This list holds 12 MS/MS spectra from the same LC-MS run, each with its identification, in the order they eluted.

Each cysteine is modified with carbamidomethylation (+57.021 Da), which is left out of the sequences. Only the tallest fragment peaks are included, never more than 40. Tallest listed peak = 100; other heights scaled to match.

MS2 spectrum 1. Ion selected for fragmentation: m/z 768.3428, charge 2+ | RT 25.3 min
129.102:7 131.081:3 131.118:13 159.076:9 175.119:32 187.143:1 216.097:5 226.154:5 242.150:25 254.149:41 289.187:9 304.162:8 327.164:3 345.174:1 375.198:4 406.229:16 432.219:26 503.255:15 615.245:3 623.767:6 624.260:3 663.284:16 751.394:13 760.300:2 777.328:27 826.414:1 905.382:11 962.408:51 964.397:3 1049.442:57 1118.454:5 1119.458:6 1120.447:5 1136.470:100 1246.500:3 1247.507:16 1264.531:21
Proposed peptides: {"GTLQSSGQNCAGAER": 0.90}
Share of listed intensity explained: 85%
Fragment ions: [(1136.470, "y11+"), (1049.442, "y10+"), (962.408, "y9+"), (254.149, "b3-H2O+"), (175.119, "y1+"), (777.328, "y7+"), (432.219, "y4+"), (242.150, "int LQ"), (1264.531, "y12+"), (663.284, "y6+"), (1247.507, "y12-NH3+"), (503.255, "y5+"), (905.382, "y8+"), (159.076, "b2+"), (304.162, "y2+"), (1119.458, "y11-NH3+"), (623.767, "y12-H2O++"), (1118.454, "y11-H2O+"), (216.097, "int QS"), (375.198, "y3+"), (624.260, "y12-NH3++"), (131.081, "a2+"), (760.300, "y7-NH3+")]

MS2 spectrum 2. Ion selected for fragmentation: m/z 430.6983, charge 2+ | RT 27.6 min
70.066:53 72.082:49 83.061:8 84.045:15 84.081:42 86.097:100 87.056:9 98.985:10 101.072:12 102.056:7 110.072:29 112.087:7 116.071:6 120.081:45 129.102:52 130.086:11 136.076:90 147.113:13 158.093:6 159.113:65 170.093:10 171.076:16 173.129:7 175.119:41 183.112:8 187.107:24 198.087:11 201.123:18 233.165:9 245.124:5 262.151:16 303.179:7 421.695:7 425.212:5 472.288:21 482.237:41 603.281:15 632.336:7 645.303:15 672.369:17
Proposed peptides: {"QSYGYSR": 0.99}
Share of listed intensity explained: 29%; Organism: Arabidopsis thaliana
Fragment ions: [(136.076, "immonium Y"), (482.237, "y4+"), (175.119, "y1+"), (262.151, "y2+"), (84.045, "immonium Q-NH3"), (645.303, "y5+"), (101.072, "a1+"), (198.087, "b2-H2O+"), (421.695, "parent-H2O++"), (112.087, "immonium R-NH3"), (158.093, "y1-NH3+"), (425.212, "y3+"), (245.124, "y2-NH3+")]

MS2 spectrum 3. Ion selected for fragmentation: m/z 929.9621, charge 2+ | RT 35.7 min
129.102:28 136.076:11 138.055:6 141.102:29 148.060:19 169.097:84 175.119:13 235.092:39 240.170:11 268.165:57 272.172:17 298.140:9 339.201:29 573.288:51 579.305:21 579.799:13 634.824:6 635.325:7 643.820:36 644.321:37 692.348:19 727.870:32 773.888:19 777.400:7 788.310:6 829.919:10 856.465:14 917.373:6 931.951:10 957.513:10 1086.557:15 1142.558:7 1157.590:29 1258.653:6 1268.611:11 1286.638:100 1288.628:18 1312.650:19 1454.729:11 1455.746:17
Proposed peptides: {"KIKHDYATEAEPAVASE": 0.99}
Share of listed intensity explained: 77%; Organism: Arabidopsis thaliana
Fragment ions: [(1286.638, "b11+"), (169.097, "int PA"), (268.165, "int PAV"), (573.288, "y6+"), (235.092, "y2+"), (644.321, "b11++ M+1"), (643.820, "b11++"), (727.870, "b13++"), (141.102, "int PA-CO"), (339.201, "int PAVA"), (1157.590, "b10+"), (579.305, "b10++"), (692.348, "b12++"), (148.060, "y1+"), (1086.557, "b9+"), (856.465, "b7+"), (136.076, "immonium Y"), (1454.729, "b13+"), (1268.611, "b11-H2O+"), (957.513, "b8+"), (298.140, "int AEP"), (635.325, "b11-H2O++ M+1"), (777.400, "b14++"), (634.824, "b11-H2O++")]

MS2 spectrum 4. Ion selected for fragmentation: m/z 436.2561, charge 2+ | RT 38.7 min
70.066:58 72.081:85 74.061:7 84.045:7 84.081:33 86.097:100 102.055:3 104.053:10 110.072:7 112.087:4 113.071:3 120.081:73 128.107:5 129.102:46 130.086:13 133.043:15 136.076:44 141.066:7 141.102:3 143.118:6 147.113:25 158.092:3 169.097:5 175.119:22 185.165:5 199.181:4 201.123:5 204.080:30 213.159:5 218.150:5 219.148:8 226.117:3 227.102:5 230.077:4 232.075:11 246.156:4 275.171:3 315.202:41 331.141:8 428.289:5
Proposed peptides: {"CAVLLPAK": 0.99}
Share of listed intensity explained: 68%
Fragment ions: [(86.097, "immonium L/I"), (72.081, "immonium V"), (70.066, "immonium P"), (129.102, "y1-H2O+"), (315.202, "y3+"), (84.081, "immonium K-NH3"), (204.080, "a2+"), (147.113, "y1+"), (133.043, "a1+"), (130.086, "y1-NH3+"), (232.075, "b2+"), (331.141, "b3+"), (428.289, "y4+"), (169.097, "int PA"), (185.165, "int VL-CO"), (218.150, "y2+"), (201.123, "y2-NH3+"), (213.159, "int VL"), (141.102, "int PA-CO")]

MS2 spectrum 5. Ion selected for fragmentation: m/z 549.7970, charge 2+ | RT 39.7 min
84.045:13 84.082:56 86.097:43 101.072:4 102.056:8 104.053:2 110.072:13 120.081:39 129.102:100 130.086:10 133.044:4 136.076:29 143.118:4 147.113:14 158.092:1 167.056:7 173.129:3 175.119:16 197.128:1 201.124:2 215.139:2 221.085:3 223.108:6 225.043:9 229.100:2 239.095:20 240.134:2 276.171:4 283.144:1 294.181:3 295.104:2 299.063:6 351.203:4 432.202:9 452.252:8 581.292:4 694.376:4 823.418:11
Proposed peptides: {"FKEIETGFK": 0.99}
Share of listed intensity explained: 68%
Fragment ions: [(129.102, "y1-H2O+"), (84.082, "immonium K-NH3"), (86.097, "immonium L/I"), (120.081, "immonium F"), (147.113, "y1+"), (84.045, "immonium E-H2O"), (823.418, "y7+"), (130.086, "y1-NH3+"), (102.056, "immonium E"), (452.252, "y4+"), (694.376, "y6+"), (276.171, "b2+"), (581.292, "y5+"), (351.203, "y3+"), (294.181, "y2+")]

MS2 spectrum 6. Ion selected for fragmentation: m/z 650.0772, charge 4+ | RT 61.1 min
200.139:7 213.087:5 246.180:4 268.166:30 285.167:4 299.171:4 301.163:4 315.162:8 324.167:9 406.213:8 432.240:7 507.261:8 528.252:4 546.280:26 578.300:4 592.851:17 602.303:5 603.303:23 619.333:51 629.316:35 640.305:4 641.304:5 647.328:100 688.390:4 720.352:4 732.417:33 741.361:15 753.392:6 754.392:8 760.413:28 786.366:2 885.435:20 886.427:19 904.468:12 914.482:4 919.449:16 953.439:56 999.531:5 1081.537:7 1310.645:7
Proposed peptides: {"RQFNTIPGLMEGTAKPDYATCVK": 0.99}
Share of listed intensity explained: 78%
Fragment ions: [(647.328, "b5+"), (953.439, "y8+"), (619.333, "a5+"), (629.316, "b5-H2O+"), (732.417, "a6+"), (268.166, "int IPG"), (760.413, "b6+"), (546.280, "b4+"), (919.449, "y17++"), (741.361, "y6+"), (324.167, "b5++"), (315.162, "b5-H2O++"), (406.213, "y3+"), (507.261, "y4+"), (200.139, "int AK"), (1081.537, "y9+"), (1310.645, "y12+"), (432.240, "b3+"), (213.087, "int PD"), (246.180, "y2+"), (528.252, "int PGLME"), (720.352, "y13++"), (914.482, "b8+"), (285.167, "b2+"), (578.300, "y5+")]

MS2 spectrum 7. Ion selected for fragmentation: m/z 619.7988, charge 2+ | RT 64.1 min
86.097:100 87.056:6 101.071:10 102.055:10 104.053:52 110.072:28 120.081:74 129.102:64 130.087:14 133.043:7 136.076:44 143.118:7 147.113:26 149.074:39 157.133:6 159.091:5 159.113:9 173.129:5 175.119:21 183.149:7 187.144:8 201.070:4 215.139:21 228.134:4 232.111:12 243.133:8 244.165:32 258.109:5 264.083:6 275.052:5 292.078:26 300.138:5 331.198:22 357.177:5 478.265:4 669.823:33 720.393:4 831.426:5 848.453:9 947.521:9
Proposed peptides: {"MCVQELFSPK": 0.99}
Share of listed intensity explained: 68%
Fragment ions: [(86.097, "immonium L/I"), (120.081, "immonium F"), (129.102, "y1-H2O+"), (104.053, "immonium M"), (244.165, "y2+"), (292.078, "b2+"), (147.113, "y1+"), (331.198, "y3+"), (215.139, "int EL-CO"), (130.087, "y1-NH3+"), (102.055, "immonium E"), (101.071, "immonium Q"), (947.521, "y8+"), (848.453, "y7+"), (243.133, "int EL"), (133.043, "immonium C(cam)"), (264.083, "a2+"), (831.426, "y7-NH3+"), (357.177, "int VQE"), (258.109, "int QE"), (720.393, "y6+"), (228.134, "int VQ"), (478.265, "y4+")]

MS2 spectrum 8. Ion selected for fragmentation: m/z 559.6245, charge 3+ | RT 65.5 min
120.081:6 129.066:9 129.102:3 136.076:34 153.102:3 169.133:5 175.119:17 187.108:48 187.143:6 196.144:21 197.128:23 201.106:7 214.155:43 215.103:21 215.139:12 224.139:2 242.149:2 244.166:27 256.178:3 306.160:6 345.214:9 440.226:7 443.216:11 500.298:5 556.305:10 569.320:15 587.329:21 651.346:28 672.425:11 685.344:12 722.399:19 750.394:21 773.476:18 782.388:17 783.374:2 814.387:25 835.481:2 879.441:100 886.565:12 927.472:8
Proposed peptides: {"RVPFSYLEEIHMR": 0.99}
Share of listed intensity explained: 33%
Fragment ions: [(136.076, "immonium Y"), (814.387, "y6+"), (750.394, "b6+"), (587.329, "b5+"), (722.399, "a6+"), (175.119, "y1+"), (569.320, "b5-H2O+"), (685.344, "y5+"), (443.216, "y3+"), (556.305, "y4+"), (927.472, "y7+"), (120.081, "b2-NH3++"), (306.160, "y2+"), (500.298, "b4+"), (256.178, "b2+")]

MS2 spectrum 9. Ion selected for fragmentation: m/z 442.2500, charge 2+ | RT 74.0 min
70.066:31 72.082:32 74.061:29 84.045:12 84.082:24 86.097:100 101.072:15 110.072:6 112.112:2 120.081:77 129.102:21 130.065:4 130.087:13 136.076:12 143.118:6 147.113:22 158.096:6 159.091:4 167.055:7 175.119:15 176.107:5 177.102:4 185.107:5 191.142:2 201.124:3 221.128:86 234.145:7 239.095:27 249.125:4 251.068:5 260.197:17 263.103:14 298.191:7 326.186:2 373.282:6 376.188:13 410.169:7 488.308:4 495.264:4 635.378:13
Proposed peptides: {"TFFDILK": 0.99}
Share of listed intensity explained: 67%
Fragment ions: [(86.097, "immonium L/I"), (221.128, "a2+"), (120.081, "immonium F"), (74.061, "a1+"), (84.082, "immonium K-NH3"), (147.113, "y1+"), (129.102, "y1-H2O+"), (260.197, "y2+"), (263.103, "int FD"), (635.378, "y5+"), (130.087, "y1-NH3+"), (376.188, "int FDI"), (410.169, "int FFD"), (373.282, "y3+"), (488.308, "y4+"), (249.125, "b2+")]

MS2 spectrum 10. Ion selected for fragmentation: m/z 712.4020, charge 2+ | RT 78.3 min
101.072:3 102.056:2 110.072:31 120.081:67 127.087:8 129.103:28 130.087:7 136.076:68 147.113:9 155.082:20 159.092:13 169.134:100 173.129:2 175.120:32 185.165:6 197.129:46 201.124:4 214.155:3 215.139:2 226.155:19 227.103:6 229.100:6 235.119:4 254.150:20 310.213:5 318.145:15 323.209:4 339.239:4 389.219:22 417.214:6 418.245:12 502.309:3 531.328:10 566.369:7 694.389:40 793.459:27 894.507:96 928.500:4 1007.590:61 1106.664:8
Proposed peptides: {"YGPVITVYLGSVR": 0.99}
Share of listed intensity explained: 73%
Fragment ions: [(169.134, "int PV-CO"), (894.507, "y8+"), (136.076, "immonium Y"), (1007.590, "y9+"), (197.129, "int PV"), (694.389, "y6+"), (175.120, "y1+"), (793.459, "y7+"), (389.219, "a4+"), (254.150, "int GPV"), (155.082, "int GP"), (318.145, "b3+"), (418.245, "y4+"), (531.328, "y5+"), (1106.664, "y10+"), (127.087, "int GP-CO"), (417.214, "b4+"), (310.213, "int PVI"), (201.124, "int TV"), (215.139, "int IT"), (173.129, "int TV-CO")]

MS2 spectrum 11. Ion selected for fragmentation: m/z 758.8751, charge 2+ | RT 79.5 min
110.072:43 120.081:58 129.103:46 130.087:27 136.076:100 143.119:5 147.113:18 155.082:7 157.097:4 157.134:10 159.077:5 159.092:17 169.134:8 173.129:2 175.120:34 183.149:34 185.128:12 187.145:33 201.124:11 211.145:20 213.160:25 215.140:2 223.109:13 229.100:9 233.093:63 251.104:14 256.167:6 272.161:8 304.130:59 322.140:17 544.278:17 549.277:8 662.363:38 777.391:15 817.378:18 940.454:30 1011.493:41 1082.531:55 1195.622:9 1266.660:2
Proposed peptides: {"YSALAAYDLSTWR": 0.99}
Share of listed intensity explained: 60%
Fragment ions: [(136.076, "immonium Y"), (233.093, "b2-H2O+"), (304.130, "b3-H2O+"), (1082.531, "y9+"), (1011.493, "y8+"), (662.363, "y5+"), (175.120, "y1+"), (940.454, "y7+"), (159.092, "immonium W"), (322.140, "b3+"), (777.391, "y6+"), (251.104, "b2+"), (223.109, "a2+"), (185.128, "int AL"), (201.124, "int LS"), (157.134, "int AL-CO"), (1195.622, "y10+"), (272.161, "int SAL"), (549.277, "y4+"), (256.167, "int ALA"), (159.077, "int SA"), (173.129, "int LS-CO"), (1266.660, "y11+")]

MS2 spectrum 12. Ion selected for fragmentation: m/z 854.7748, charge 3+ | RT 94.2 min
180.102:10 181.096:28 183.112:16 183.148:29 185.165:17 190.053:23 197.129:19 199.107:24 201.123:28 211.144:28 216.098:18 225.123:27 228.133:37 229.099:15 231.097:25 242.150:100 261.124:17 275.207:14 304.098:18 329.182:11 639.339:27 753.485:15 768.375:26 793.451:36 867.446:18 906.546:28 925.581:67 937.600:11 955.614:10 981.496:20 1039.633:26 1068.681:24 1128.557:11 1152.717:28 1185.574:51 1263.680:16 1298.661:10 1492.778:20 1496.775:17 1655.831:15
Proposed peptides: {"LQIQNFYYTQEDILFEEIKK": 0.90}
Share of listed intensity explained: 26%
Fragment ions: [(242.150, "b2+"), (793.451, "y6+"), (906.546, "y7+"), (225.123, "b2-NH3+"), (1492.778, "y12+"), (1263.680, "y10+"), (1655.831, "y13+"), (275.207, "y2+")]
Likely interfering peptide: LKLGEIVTTIPTIGFNVETVEYK, charge 3, m/z 855.48; its peaks: b7+ 753.485, y6+ 768.375, y7+ 867.446, y9+ 1128.557, y10+ 1185.574, y11+ 1298.661

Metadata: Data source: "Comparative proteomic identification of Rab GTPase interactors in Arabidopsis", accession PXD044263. The origin of the sample is Arabidopsis thaliana. The study sought candidate interactors of post-Golgi Rab GTPases in Arabidopsis roots. GFP-tagged RAB-A5c, RAB-A2a and RAB-G3f were pulled down with anti-GFP beads from crosslinked microsomes, with untagged wild-type Col-0 plants as control, about three replicates per line. Interactor lists were ranked by comparing the proteomes. Sample conditions: strain: Col-0; material: roots; treatment: naphthyl acetic acid; dose: 5 µM; time: 3 days after treatment (17 days growth); medium: 0.3x Murashige and Skoog, 1% sucrose, liquid; extract: anti-GFP co-immunoprecipitation of crosslinked microsomes. The protease here was trypsin. The mass spectrometer used for acquisition was Q Exactive.